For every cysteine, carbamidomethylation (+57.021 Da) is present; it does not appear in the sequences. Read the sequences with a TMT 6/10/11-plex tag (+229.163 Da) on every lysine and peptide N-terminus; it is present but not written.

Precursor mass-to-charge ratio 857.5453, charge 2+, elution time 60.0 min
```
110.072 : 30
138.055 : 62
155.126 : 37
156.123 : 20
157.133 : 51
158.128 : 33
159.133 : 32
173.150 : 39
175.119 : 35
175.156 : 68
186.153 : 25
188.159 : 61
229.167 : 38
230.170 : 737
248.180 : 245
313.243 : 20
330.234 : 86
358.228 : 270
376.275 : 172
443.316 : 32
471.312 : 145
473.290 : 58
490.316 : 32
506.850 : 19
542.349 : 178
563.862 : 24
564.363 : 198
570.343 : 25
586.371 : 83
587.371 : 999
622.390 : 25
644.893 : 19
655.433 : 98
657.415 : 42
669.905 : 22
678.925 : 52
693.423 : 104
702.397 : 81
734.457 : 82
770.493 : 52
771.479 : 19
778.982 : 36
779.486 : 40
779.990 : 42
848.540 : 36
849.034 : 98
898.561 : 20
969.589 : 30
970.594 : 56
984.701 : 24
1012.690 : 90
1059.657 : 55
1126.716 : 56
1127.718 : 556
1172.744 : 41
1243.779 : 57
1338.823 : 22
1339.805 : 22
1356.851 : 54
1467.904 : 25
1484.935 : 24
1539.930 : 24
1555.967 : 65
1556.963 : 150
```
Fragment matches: intact tag 230.170, a1 330.234, b1 358.228, y1 376.275, a2 443.316, b2 471.312, y2-NH3 473.290, y2 490.316, b5 2+ 506.850, b3 542.349, b6 2+ 564.363, y3-NH3 570.343, internal-LKD 586.371, y3 587.371, y7 2+ 622.390, b4 655.433, internal-ALKD 657.415, b8 2+ 669.905, y4 702.397, prec-H2O 2+ 848.540, prec-NH3 2+ 849.034, a5 984.701, b5 1012.690, y5 1059.657, b6 1127.718, y6 1172.744, y7 1243.779, b8 1338.823, y8 1356.851
Candidates, best first:
1) QLALKDPNK [high]
Elemental formula: C69[13C]12H139N16[15N]3O20
Backbone bonds with an ion: 8 of 8
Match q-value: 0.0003
Residues the ladder does not order: none

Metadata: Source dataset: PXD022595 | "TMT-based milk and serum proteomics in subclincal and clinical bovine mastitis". Derived from Bos taurus. The sample: material: serum. Protein cleavage by trypsin. The spectra were recorded on Q Exactive.